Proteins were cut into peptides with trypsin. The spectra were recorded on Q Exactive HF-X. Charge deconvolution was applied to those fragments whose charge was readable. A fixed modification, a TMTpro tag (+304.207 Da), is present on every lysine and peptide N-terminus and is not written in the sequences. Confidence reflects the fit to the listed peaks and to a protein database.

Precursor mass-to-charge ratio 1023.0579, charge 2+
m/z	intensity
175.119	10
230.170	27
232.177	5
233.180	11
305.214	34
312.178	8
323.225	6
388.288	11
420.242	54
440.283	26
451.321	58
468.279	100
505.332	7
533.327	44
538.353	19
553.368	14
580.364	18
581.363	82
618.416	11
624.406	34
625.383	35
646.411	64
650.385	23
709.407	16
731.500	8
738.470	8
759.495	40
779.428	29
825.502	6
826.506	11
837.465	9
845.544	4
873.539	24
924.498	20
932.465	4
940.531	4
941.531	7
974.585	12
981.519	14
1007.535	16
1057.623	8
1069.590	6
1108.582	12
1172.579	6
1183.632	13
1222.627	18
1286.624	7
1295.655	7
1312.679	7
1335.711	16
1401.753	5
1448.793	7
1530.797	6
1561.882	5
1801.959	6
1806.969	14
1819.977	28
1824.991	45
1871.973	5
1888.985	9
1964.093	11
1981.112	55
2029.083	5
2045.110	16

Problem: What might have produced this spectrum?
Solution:
1. DLLLNTM(+15.99)SQEEK [confident, 99%]

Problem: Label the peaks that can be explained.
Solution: {"y1": 451.321, "y2": 580.364, "y3": 709.407, "y4": 837.465, "y5": 924.498, "y7": 1172.579, "y8": 1286.624, "b1": 420.242, "b2": 533.327, "b3": 646.411, "b4": 759.495, "b5": 873.539, "b6": 974.585, "y6-CH4SO": 1007.535, "y7-CH4SO": 1108.582, "y8-CH4SO": 1222.627, "y9-CH4SO": 1335.711, "y10-CH4SO": 1448.793, "y11-CH4SO": 1561.882, "b7-CH4SO": 1057.623, "b10-CH4SO": 1401.753, "b11-CH4SO": 1530.797, "a2": 505.332, "a3": 618.416, "a4": 731.500, "a5": 845.544, "p": 2045.110, "cleaved tag": 305.214}

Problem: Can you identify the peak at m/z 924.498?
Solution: Ion: y5. m/z: 924.498. Corresponds to the last 5 residues (SQEEK), charge 1+.

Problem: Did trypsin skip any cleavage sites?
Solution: Missed cleavages: none.